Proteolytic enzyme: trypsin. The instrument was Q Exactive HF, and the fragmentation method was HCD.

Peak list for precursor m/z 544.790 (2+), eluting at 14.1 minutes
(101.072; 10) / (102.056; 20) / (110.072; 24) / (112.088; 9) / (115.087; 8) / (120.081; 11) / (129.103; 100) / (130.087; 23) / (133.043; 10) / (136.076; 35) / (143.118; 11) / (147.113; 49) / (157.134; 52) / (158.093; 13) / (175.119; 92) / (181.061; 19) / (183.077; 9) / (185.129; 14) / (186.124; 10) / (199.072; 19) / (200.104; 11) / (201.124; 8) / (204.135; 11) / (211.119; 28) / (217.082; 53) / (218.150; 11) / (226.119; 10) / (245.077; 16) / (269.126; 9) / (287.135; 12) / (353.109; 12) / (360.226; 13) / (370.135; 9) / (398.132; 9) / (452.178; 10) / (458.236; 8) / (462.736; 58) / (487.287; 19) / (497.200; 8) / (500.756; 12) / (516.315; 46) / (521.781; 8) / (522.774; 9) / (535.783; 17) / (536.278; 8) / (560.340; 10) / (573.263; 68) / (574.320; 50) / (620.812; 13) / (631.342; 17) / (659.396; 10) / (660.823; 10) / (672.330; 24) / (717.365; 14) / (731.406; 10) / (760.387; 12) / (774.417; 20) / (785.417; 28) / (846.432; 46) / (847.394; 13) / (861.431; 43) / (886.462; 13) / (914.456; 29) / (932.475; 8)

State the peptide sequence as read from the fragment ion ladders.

At charge 2+, a precursor m/z of 544.790 gives a neutral mass of 1087.565 Da.

Reading the y ions from the C-terminus, with water plus a proton (19.018) as the start:
y1 175.119: +156.101 = R
y(n) 516.315: +341.196 = an unresolved gap
y(n) 631.342: +115.027 = D
y(n) 760.387: +129.045 = E
y(n) 861.431: +101.044 = T
MH+ minus the last y ion: 227.14 = tentatively A + R, or L/I + N, or Q + V, order unknown

b-ion ladder, read starting at the N-terminus, from a single proton (1.007):
b(n) 458.236: +457.229 = an unresolved gap
b(n) 573.263: +115.027 = D
b(n) 672.330: +99.067 = V
b(n) 785.417: +113.087 = L/I
b(n) 914.456: +129.039 = E
Last b ion to whole peptide (MH+, less water): 156.11 = R

What the steps support is <227.14>TEDVLER; they leave the rest open. L = Leu or Ile.

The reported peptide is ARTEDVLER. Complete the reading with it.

The gap of 227.14 is AR, calculated 227.138.
Peptide mass: 1087.562 Da (calculated).

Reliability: 99%
Annotated peaks: 175.12 is y1; 516.32 is y4; 631.34 is y5; 760.39 is y6; 861.43 is y7; 458.24 is b4; 573.26 is b5; 287.14 is b5^2+; 672.33 is b6; 785.42 is b7; 914.46 is b8; 158.09 is y1-NH3; 500.76 is y8-NH3^2+; 211.12 is b2-NH3; 886.46 is a8; 535.78 is precursor-H2O^2+; 536.28 is precursor-NH3^2+; 102.06 is imm(E); 112.09 is imm(R-NH3)